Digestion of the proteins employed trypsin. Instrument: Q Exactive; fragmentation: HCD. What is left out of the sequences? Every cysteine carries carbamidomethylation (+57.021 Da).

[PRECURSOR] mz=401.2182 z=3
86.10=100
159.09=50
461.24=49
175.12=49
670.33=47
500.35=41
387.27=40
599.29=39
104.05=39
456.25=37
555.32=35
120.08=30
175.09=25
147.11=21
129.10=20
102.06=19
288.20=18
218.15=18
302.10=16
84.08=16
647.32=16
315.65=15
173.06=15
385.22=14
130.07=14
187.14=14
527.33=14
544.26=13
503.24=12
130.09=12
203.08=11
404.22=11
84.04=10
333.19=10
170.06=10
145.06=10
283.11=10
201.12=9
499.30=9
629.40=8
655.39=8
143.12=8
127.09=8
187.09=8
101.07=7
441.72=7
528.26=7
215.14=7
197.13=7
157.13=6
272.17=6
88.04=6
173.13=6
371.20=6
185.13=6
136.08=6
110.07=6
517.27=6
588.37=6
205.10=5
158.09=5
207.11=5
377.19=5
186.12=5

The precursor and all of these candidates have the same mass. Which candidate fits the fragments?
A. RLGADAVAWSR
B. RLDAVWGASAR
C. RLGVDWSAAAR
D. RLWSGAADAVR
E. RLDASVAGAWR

Answer: B (RLDAVWGASAR).

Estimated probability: 0.99
Identified fragments:
mz,ion
175.12,y1
333.19,y3
404.22,y4
461.24,y5
647.32,y6
385.22,b3
456.25,b4
555.32,b5
371.20,b6(2+)
158.09,y1-NH3
315.65,y6-NH3(2+)
127.09,b2-NH3(2+)
527.33,a5
86.10,immonium L/I
88.04,immonium D
159.09,immonium W